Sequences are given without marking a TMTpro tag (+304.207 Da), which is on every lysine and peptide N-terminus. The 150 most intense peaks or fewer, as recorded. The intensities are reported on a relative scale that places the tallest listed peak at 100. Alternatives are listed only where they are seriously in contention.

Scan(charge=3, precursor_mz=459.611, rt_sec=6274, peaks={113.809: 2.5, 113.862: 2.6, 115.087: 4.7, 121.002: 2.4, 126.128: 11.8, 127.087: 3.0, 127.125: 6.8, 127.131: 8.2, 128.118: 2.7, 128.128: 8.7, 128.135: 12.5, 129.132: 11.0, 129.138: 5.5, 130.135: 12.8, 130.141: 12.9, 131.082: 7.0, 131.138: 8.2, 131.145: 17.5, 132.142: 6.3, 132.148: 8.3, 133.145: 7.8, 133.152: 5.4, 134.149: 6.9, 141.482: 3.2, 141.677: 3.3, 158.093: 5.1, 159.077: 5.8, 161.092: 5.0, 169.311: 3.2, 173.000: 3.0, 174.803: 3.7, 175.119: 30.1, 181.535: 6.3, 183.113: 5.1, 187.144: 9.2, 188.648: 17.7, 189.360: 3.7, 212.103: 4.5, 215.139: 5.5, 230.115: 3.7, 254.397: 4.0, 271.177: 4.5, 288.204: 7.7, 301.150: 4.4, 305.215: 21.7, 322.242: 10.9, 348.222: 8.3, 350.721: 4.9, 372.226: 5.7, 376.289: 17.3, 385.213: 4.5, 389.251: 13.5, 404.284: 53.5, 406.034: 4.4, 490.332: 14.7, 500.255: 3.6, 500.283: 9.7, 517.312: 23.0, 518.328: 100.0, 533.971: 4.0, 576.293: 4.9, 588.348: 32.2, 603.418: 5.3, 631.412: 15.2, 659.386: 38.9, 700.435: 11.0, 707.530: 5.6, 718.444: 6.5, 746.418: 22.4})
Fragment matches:
175.12  y1 +R
288.20  y2 +L
389.25  y3 +T
517.31  y4 +Q
588.35  y5 +A
659.39  y6 +A
746.42  y7 +S
404.28  b1 +V
518.33  b2 +N
631.41  b3 +L
718.44  b4 +S
158.09  y1-NH3
271.18  y2-NH3
372.23  y3-NH3
500.28  y4-NH3
700.44  b4-H2O
376.29  a1
490.33  a2
603.42  a3
131.08  int. SA-CO
159.08  int. SA
187.14  int. TL-CO
212.10  int. QT-H2O
215.14  int. TL
230.12  int. QT
301.15  int. AQT
305.22  intact tag
126.13  reporter ion
127.13  reporter ion
127.13  reporter ion
128.13  reporter ion
128.14  reporter ion
129.13  reporter ion
129.14  reporter ion
130.14  reporter ion
130.14  reporter ion
131.14  reporter ion
131.15  reporter ion
132.14  reporter ion
132.15  reporter ion
133.15  reporter ion
133.15  reporter ion
134.15  reporter ion
Best candidate: VNLSAAQTLR, probability 99%
Chemical formula: C53[13C]7H106N16[15N]2O18
Monoisotopic mass: 1375.8108 Da
Cleavages seen: 9 of 9
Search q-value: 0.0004
Protein's organism: Mus musculus
Residues the ladder does not order: none

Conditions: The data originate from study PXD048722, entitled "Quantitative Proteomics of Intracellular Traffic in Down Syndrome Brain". Species of origin: Mus musculus. Experimental condition: strain: Ts65Dn x B6C3F1 offspring; material: cerebral cortex synaptic fraction; extract: Triton-insoluble synaptic fraction. Proteins were cut into peptides with trypsin. Recorded on Orbitrap Fusion.